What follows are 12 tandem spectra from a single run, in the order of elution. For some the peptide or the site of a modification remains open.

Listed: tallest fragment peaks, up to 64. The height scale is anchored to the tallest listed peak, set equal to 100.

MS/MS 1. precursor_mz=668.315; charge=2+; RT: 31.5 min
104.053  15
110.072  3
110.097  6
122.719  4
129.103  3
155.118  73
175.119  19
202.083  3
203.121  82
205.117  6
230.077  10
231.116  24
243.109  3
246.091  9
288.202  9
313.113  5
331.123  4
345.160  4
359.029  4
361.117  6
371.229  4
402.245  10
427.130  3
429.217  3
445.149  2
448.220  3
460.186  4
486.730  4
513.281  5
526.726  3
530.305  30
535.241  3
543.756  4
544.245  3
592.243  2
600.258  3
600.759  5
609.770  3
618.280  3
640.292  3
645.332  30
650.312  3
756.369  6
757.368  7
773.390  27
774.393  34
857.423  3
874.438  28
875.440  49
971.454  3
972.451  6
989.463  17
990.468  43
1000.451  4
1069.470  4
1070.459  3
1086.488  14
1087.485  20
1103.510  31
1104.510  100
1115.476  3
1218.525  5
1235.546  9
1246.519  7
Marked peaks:
104.053 → imm(M)
175.119 → y1
202.083 → ND-CO internal
203.121 → a2
230.077 → ND internal
231.116 → b2
243.109 → QN internal
246.091 → MN internal
288.202 → y2
313.113 → NDT-H2O internal
331.123 → NDT internal
345.160 → b3
361.117 → MND internal
402.245 → y3
460.186 → b4
513.281 → y4-NH3
530.305 → y4
645.332 → y5
756.369 → y6-NH3
757.368 → y6-NH3 isotope
773.390 → y6
774.393 → y6 isotope
874.438 → y7
875.440 → y7 isotope
971.454 → y8-H2O
972.451 → y8-H2O isotope
989.463 → y8
990.468 → y8 isotope
1086.488 → y9-NH3
1087.485 → y9-NH3 isotope
1103.510 → y9
1104.510 → y9 isotope
Interpretation: VMNDTQDQNIR at M+2 - 0.99
Modifications: none; Protein match: YhcH/YjgK/YiaL family protein (PBR_1061, D8DSU2)

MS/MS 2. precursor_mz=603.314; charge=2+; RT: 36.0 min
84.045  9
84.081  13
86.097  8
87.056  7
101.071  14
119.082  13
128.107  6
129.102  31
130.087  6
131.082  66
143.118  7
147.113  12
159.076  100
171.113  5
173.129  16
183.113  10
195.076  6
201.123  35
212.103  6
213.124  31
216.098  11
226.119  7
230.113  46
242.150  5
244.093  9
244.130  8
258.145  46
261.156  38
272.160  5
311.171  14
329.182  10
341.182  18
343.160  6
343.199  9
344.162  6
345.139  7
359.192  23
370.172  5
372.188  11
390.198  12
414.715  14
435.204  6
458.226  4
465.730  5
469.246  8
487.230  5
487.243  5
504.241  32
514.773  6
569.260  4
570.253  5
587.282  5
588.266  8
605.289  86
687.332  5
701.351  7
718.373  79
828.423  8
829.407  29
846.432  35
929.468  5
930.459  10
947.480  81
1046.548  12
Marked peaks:
84.045 → imm(E-H2O)
84.081 → imm(K-NH3)
86.097 → imm(L/I)
87.056 → imm(N)
101.071 → imm(Q)
129.102 → y1-H2O
130.087 → y1-NH3
131.082 → a2
143.118 → AV-CO internal
147.113 → y1
159.076 → b2
171.113 → AV internal
173.129 → VT-CO internal
183.113 → VT-H2O internal
201.123 → VT internal
212.103 → TQ-H2O internal
216.098 → TN internal
230.113 → TQ internal
242.150 → QI internal
244.093 → NE internal
244.130 → y2-NH3
258.145 → b3
261.156 → y2
272.160 → AVT internal
311.171 → VTQ-H2O internal
329.182 → VTQ internal
341.182 → b4-H2O
343.199 → TQI internal
345.139 → TNE internal
359.192 → b4
372.188 → y3-H2O
390.198 → y3
414.715 → y7-H2O 2+
458.226 → ITNE internal
465.730 → y8-NH3 2+
469.246 → b5-H2O
504.241 → y4
514.773 → y9-H2O 2+
587.282 → y5-H2O
588.266 → y5-NH3
605.289 → y5
701.351 → y6-NH3
718.373 → y6
828.423 → y7-H2O
829.407 → y7-NH3
846.432 → y7
929.468 → y8-H2O
930.459 → y8-NH3
947.480 → y8
1046.548 → y9
Interpretation: SAVTQITNENK at M+1 - 0.99
Modifications: none; Protein match: Prolyl oligopeptidase family protein (PBR_2222, D8DWZ4)

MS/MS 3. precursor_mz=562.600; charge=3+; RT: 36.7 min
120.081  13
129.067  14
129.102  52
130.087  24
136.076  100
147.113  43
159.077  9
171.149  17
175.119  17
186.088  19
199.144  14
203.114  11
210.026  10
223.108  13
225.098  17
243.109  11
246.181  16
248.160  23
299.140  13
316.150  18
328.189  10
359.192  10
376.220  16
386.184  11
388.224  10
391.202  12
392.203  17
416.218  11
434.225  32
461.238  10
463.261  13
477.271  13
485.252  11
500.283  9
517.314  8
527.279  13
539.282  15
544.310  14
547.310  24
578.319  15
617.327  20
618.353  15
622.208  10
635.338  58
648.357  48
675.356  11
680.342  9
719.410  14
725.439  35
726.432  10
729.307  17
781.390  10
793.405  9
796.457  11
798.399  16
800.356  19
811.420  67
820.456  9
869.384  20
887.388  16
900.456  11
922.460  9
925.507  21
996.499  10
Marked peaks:
120.081 → imm(F)
129.102 → y1-H2O
130.087 → y1-NH3
136.076 → imm(Y)
147.113 → y1
248.160 → y2
359.192 → y3-NH3
376.220 → y3
386.184 → b3
477.271 → y4
485.252 → b4
578.319 → y5
617.327 → y6-H2O
635.338 → y6
798.399 → y7
800.356 → b7
869.384 → b8-H2O
887.388 → b8
Interpretation: FTHVEDASYGTTQTK at M+1 - 0.99
Modifications: none; Protein match: TonB-dependent siderophore receptor (PBR_0438, D8DUF8)

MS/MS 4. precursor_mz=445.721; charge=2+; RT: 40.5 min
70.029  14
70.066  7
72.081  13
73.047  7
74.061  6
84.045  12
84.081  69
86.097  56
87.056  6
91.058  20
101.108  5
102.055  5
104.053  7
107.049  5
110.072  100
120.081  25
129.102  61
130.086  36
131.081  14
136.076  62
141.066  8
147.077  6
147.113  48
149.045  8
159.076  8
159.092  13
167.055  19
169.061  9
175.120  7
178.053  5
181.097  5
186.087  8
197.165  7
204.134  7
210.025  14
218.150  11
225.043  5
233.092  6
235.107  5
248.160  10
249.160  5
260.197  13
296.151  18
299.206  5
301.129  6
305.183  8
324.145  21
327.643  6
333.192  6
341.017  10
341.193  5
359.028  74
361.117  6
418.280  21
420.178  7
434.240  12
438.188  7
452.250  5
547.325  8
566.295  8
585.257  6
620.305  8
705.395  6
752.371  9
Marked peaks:
84.081 → imm(K-NH3)
87.056 → imm(N)
101.108 → imm(K)
110.072 → imm(H)
120.081 → imm(F)
129.102 → y1-H2O
130.086 → y1-NH3
147.113 → y1
159.092 → imm(W)
218.150 → y2
296.151 → a2
305.183 → y3
324.145 → b2
327.643 → b5-H2O 2+
420.178 → b3-H2O
434.240 → y4-H2O
438.188 → b3
452.250 → y4
566.295 → y5
585.257 → b4
752.371 → y6
Interpretation: HWNFSAK at M+1 - 0.99
Modifications: none; Protein match: Outer membrane protein transport protein (Ompp1/fadl/todx) (PBR_2302, D8DU37)

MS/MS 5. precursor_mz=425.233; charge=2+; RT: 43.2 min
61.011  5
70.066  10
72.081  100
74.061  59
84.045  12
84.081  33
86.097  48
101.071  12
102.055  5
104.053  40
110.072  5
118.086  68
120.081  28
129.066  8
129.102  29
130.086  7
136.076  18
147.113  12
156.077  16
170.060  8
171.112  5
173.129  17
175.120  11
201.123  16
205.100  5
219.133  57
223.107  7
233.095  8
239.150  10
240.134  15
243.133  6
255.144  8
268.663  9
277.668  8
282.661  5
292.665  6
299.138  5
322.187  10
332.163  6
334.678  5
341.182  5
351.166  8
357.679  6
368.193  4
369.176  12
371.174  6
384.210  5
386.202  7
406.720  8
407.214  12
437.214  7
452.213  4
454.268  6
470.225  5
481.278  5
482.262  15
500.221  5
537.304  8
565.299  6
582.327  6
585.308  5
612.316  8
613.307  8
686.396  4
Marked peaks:
72.081 → imm(V)
74.061 → imm(T)
84.045 → imm(E-H2O)
84.081 → imm(K-NH3)
86.097 → imm(L/I)
101.071 → a1
102.055 → imm(E)
104.053 → imm(M)
118.086 → y1
201.123 → y2-H2O
205.100 → MT-CO internal
219.133 → y2
233.095 → MT internal
239.150 → b2-H2O
240.134 → b2-NH3
243.133 → EI internal
332.163 → y3-H2O
357.679 → b6-NH3 2+
368.193 → b3-H2O
369.176 → b3-NH3
386.202 → b3
481.278 → b4-H2O
482.262 → b4-NH3
612.316 → b5-H2O
613.307 → b5-NH3
Interpretation: QKEIMTV at M+1 - 0.90
Modifications: none; Protein match: Ribosome-recycling factor (frr, D8DZX2)

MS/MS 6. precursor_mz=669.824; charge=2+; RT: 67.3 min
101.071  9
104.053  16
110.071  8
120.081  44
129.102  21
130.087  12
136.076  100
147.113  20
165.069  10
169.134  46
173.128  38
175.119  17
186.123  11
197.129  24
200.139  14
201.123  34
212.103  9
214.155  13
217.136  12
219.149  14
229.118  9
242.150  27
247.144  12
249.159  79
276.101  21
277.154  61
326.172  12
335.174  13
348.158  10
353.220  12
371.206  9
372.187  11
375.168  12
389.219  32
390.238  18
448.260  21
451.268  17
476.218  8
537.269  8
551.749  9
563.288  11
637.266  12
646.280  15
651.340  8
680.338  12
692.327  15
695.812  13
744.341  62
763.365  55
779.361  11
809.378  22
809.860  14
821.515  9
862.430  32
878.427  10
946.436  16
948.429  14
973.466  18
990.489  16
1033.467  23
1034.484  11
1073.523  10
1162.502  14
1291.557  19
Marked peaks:
101.071 → imm(Q)
104.053 → imm(M)
129.102 → y1-H2O
130.087 → y1-NH3
147.113 → y1
173.128 → a2
201.123 → b2
335.174 → y3
348.158 → b3
375.168 → M(ox)QV internal
448.260 → y4
476.218 → b4
563.288 → y5
692.327 → y6
763.365 → y7
862.430 → y8
973.466 → y9-NH3
990.489 → y9
1073.523 → y10-CH4SO
Interpretation: SLM(ox)QVAEDLGMK at M+1 - 0.99
Modifications: oxidation on M3; Protein match: Branched-chain-amino-acid aminotransferase (ilvE, D8DVK1)

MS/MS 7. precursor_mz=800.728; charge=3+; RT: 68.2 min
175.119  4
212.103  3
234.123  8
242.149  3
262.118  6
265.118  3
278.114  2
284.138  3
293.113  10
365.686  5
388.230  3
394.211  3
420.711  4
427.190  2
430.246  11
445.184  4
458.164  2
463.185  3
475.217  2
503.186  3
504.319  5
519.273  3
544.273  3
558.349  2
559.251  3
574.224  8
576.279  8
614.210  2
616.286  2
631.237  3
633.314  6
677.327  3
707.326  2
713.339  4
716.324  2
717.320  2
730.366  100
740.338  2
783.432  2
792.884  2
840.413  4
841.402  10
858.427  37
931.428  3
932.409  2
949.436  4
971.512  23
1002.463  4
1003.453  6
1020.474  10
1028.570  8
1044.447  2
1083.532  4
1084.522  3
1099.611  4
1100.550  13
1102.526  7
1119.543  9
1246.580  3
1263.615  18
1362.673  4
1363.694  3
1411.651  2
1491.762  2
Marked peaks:
175.119 → y1
234.123 → a2
262.118 → b2
388.230 → y3
445.184 → b4-H2O
519.273 → y4
559.251 → b5-NH3
576.279 → b5
616.286 → y5-NH3
633.314 → y5
677.327 → b6
717.320 → b7-NH3
931.428 → b10-H2O
932.409 → b10-NH3
949.436 → b10
1002.463 → b11-H2O
1003.453 → b11-NH3
1020.474 → b11
1102.526 → b12-NH3
1119.543 → b12
1411.651 → b14
Interpretation: NFSNITGSAGAVYEIQP(ox)NMNVR at M+2 - 0.80 or NFSNITGSAGAVYEIQPNM(ox)NVR at M+2 - 0.05
Protein match: TonB-dependent receptor (PBR_1563, D8DTX7)

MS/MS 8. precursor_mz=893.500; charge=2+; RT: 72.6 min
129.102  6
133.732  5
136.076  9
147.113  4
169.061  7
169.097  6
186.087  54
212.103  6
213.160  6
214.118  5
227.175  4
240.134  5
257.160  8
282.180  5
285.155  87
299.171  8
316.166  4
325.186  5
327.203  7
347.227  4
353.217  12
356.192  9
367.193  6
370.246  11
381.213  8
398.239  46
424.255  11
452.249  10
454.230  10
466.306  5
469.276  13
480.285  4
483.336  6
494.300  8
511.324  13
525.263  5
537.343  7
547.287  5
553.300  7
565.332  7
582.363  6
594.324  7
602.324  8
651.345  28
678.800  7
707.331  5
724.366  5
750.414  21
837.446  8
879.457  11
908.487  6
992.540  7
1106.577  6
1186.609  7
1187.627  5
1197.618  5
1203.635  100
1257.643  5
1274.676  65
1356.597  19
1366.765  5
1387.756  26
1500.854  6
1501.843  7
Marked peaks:
129.102 → y1-H2O
136.076 → imm(Y)
147.113 → y1
169.061 → b2-NH3
169.097 → AP internal
186.087 → b2
212.103 → PN internal
213.160 → VL internal
214.118 → NV internal
227.175 → LI internal
257.160 → a3
282.180 → IAP internal
285.155 → b3
325.186 → PNL internal
327.203 → NVL internal
370.246 → a4
381.213 → b4-NH3
398.239 → b4
454.230 → PNLE internal
480.285 → y4
494.300 → b5-NH3
511.324 → b5
553.300 → PNLEV internal
565.332 → b6-NH3
582.363 → b6
594.324 → y5
602.324 → y11 2+
651.345 → y6
750.414 → y7
879.457 → y8
992.540 → y9
1106.577 → y10
1186.609 → y11-NH3
1203.635 → y11
1257.643 → y12-NH3
1274.676 → y12
1387.756 → y13
Interpretation: ANVLIAPNLEVGNIGYK at M+1 - 0.99
Modifications: none; Protein match: Phosphate acetyltransferase (pta, D8DU71)

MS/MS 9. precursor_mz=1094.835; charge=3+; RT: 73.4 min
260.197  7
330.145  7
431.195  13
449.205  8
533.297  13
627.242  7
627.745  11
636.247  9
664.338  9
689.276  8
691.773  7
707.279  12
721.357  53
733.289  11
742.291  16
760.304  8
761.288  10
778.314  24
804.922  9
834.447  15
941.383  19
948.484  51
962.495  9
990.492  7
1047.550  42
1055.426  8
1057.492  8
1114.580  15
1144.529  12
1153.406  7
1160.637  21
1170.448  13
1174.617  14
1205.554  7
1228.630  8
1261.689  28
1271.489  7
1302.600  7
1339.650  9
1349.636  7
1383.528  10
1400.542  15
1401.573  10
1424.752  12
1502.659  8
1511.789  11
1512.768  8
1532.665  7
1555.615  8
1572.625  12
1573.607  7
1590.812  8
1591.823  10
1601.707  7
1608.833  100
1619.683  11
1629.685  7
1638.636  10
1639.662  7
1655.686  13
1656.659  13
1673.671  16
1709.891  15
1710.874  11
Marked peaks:
260.197 → y2
449.205 → TPSY internal
533.297 → y5
627.242 → b10-H2O 2+
627.745 → b10-NH3 2+
636.247 → b10 2+
664.338 → y6
689.276 → b5-H2O
691.773 → b11-H2O 2+
707.279 → b5
721.357 → y7
742.291 → b12-H2O 2+
760.304 → b6-H2O
761.288 → b6-NH3
778.314 → b6
804.922 → y15 2+
834.447 → y8
941.383 → b7
948.484 → y9
1047.550 → y10
1055.426 → b8
1160.637 → y11
1170.448 → b9
1261.689 → y12
1271.489 → b10
1383.528 → b11-NH3
1400.542 → b11
1424.752 → y13
1502.659 → b27-H2O 2+
1511.789 → y14
1555.615 → b13-NH3
1572.625 → b13
1590.812 → y15-H2O
1591.823 → y15-NH3
1608.833 → y15
1655.686 → b14-H2O
1656.659 → b14-NH3
1673.671 → b14
1709.891 → y16
Interpretation: QDHYYAYNDTETATPSYTLVNIGMGTDLK at M+1 - 0.99
Modifications: none; Protein match: TonB-dependent receptor (PBR_1563, D8DTX7)

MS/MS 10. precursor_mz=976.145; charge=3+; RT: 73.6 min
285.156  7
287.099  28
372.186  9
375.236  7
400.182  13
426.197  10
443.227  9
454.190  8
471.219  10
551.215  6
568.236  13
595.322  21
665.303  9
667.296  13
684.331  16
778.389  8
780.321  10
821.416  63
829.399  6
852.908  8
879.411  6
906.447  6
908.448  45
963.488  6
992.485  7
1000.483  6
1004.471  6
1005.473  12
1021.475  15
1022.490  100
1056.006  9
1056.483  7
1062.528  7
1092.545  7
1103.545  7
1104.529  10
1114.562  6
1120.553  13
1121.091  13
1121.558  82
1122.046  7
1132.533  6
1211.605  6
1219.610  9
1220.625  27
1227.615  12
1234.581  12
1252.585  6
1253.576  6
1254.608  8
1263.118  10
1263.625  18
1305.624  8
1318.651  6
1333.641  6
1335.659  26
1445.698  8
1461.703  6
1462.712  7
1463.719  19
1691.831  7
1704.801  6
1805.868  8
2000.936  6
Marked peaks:
285.156 → GNL internal
287.099 → b3
372.186 → a4
375.236 → y3
400.182 → b4
443.227 → a5
454.190 → b5-NH3
471.219 → b5
568.236 → b6-NH3
595.322 → y5
667.296 → b7-NH3
684.331 → b7
821.416 → y7
852.908 → b16 2+
908.448 → y8
1000.483 → y18 2+
1004.471 → y9-H2O
1005.473 → y9-NH3
1022.490 → y9
1056.006 → y19-NH3 2+
1103.545 → y10-H2O
1104.529 → y10-NH3
1121.558 → y10
1220.625 → y11
1227.615 → y22 2+
1234.581 → b12
1254.608 → y23-NH3 2+
1263.118 → y23 2+
1263.625 → y23 2+ isotope
1318.651 → y12-NH3
1335.659 → y12
1445.698 → y13-H2O
1461.703 → b14
1462.712 → parent 2+
1463.719 → y13
1704.801 → b16
1805.868 → y16
Interpretation: N(deam)GNLANVIQGHDNIQDVVNSPEGYLSR at M+2 - 0.60 or NGN(deam)LANVIQGHDNIQDVVNSPEGYLSR at M+2 - 0.30
Protein match: Aldose 1-epimerase (PBR_2556, D8DYR1)

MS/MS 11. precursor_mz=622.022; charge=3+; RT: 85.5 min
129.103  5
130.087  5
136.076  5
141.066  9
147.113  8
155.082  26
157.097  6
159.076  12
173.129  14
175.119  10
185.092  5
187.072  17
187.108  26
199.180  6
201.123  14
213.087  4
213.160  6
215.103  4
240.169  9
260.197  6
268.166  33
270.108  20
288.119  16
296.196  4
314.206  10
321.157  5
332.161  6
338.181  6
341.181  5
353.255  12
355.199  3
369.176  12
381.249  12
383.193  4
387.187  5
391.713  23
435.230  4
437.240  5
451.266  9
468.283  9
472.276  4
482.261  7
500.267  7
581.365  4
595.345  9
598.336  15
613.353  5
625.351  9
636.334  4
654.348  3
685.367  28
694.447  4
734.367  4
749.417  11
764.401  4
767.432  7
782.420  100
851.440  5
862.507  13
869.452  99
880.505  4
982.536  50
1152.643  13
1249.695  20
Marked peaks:
136.076 → imm(Y)
155.082 → PG internal
157.097 → SP-CO internal
159.076 → a2
173.129 → TV-CO internal
175.119 → y1
185.092 → SP internal
187.072 → b2
201.123 → TV internal
213.160 → VL internal
268.166 → LPG internal
270.108 → b3-H2O
288.119 → b3
296.196 → TVL-H2O internal
314.206 → TVL internal
321.157 → y2-NH3
332.161 → PSF internal
338.181 → y2
369.176 → b4-H2O
381.249 → LLPG internal
387.187 → b4
391.713 → y6 2+
435.230 → y7 2+
451.266 → y3
468.283 → PGIIS internal
472.276 → a5
482.261 → b5-H2O
500.267 → b5
595.345 → b6-H2O
598.336 → y4
613.353 → b6
625.351 → y11 2+
685.367 → y5
749.417 → b8-H2O
764.401 → y6-H2O
767.432 → b8
782.420 → y6
851.440 → y7-H2O
862.507 → b9-H2O
869.452 → y7
880.505 → b9
982.536 → y8
1152.643 → y10
1249.695 → y11
Interpretation: GETVLLPGIISPSFIYR at M+2 - 0.99
Modifications: none; Protein match: beta-galactosidase (PBR_1965, D8DWD5)

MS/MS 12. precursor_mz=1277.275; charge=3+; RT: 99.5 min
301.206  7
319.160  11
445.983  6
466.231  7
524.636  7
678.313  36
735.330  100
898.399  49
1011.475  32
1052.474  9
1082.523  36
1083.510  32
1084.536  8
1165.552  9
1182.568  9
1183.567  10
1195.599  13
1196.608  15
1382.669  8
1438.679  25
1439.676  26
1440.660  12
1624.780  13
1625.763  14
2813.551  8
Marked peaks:
319.160 → y3
466.231 → y4
678.313 → y6
735.330 → y7
898.399 → y8
1011.475 → y9
1082.523 → y10
1165.552 → b10-NH3
1182.568 → b10
1183.567 → b10 isotope
1195.599 → y11
1196.608 → y11 isotope
1438.679 → y14
1439.676 → y14 isotope
1624.780 → y15
Interpretation: ITLDNTFTEFIYEIGENTTWGDALALYGPDFDGK at M+3 - 0.85 or something unlisted - 0.15
Modifications: none; Protein match: Type IV secretion system putative lipoprotein virB7 (PBR_0329, D8DXY0)

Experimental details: organism=Segatella baroniae B14. Prevotella bryantii B14 was grown anaerobically with or without monensin (ethanol vehicle control) and sampled over 72 h for label-free proteomics. The design compares monensin-treated and control cultures across time points, with triplicate cultures. Proteolysis: trypsin. How were the spectra acquired? On Q Exactive HF, using HCD.